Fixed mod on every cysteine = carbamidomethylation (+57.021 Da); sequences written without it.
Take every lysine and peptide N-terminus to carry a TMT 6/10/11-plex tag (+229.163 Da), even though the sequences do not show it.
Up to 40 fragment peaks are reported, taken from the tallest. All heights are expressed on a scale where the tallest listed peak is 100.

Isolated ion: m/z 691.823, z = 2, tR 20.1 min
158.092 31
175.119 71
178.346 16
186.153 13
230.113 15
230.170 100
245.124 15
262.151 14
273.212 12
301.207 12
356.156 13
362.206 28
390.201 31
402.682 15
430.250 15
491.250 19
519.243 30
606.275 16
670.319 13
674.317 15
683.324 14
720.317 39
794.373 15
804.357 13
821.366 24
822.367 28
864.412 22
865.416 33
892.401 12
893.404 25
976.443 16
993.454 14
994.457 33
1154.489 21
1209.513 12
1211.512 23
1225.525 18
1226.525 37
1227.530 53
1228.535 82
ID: CESNTATQSR (prob. 90%)
PTMs: only the fixed ones
Elemental formula: C50[13C]4H92N17[15N]O22S
Explained intensity: 44%
Cleavages seen: 9 of 9
Ions assigned:
y1-NH3: 158.092
y1: 175.119
whole tag: 230.170
y2-NH3: 245.124
y2: 262.151
a1: 362.206
b1: 390.201
b2: 519.243
b3: 606.275
b4: 720.317
b5: 821.366
y8: 864.412
b6: 892.401
b7: 993.454

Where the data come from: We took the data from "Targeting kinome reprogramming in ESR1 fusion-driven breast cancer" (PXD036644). Organisms in this study: Homo sapiens and Mus musculus. The sample: material: patient-derived xenograft tumor; clinical group: ER-positive breast cancer; fraction: 05. The digesting enzyme was trypsin. The measurements used LTQ Orbitrap as the mass spectrometer and HCD for fragmentation.